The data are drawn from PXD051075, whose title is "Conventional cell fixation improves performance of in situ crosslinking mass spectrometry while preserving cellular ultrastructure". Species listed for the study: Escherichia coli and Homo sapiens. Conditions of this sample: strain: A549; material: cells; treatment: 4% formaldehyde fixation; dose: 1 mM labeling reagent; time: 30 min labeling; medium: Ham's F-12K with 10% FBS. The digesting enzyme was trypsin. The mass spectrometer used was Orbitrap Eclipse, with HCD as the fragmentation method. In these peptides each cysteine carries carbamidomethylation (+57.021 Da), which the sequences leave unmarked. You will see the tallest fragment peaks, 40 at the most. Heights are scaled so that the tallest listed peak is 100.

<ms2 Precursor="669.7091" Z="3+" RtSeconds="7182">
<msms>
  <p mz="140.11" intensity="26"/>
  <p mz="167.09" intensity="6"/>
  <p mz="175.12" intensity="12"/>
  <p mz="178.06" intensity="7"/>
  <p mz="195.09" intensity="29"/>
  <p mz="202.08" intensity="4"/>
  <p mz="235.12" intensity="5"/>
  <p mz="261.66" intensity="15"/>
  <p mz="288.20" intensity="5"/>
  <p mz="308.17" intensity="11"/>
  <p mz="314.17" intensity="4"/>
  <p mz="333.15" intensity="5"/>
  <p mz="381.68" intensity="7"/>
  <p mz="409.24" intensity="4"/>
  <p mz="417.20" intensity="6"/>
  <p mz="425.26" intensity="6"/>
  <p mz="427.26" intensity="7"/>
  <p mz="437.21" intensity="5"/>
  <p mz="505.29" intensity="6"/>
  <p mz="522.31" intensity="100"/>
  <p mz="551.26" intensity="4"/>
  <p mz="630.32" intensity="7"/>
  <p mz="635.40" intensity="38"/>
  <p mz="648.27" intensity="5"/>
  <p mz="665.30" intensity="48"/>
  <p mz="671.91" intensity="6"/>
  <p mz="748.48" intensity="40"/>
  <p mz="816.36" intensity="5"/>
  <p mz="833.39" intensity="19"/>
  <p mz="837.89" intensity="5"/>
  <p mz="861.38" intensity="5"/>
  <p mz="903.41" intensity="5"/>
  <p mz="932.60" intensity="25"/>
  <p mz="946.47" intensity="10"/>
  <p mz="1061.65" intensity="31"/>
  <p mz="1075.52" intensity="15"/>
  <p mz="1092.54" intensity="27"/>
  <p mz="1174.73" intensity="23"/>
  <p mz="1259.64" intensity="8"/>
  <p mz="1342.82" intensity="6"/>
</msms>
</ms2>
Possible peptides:
1. GHLENNPALEK(prop)LLPHIR, highly likely, 90%
Modified residues: propionylation on K11
Chemical formula: C90H147N27O25
Precursor mass error: -0.3 ppm
Share of listed intensity explained: 87%
Bond coverage: 15 of 16
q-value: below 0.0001
Protein match: Large ribosomal subunit protein uL10 (RPLP0, P05388)
Residues: 67-83
Assigned peaks: [(175.12, "y1"), (288.20, "y2"), (425.26, "y3"), (522.31, "y4"), (261.66, "y4²⁺"), (635.40, "y5"), (748.48, "y6"), (932.60, "y7"), (1061.65, "y8"), (1174.73, "y9"), (1342.82, "y11"), (671.91, "y11²⁺"), (195.09, "b2"), (308.17, "b3"), (437.21, "b4"), (551.26, "b5"), (665.30, "b6"), (333.15, "b6²⁺"), (381.68, "b7²⁺"), (833.39, "b8"), (417.20, "b8²⁺"), (946.47, "b9"), (1075.52, "b10"), (1259.64, "b11"), (630.32, "b11²⁺"), (505.29, "y4-NH3"), (648.27, "b6-NH3"), (816.36, "b8-NH3"), (167.09, "a2"), (235.12, "int. PH"), (314.17, "int. EK(prop)"), (409.24, "int. LEK(prop)-H2O"), (427.26, "int. LEK(prop)")]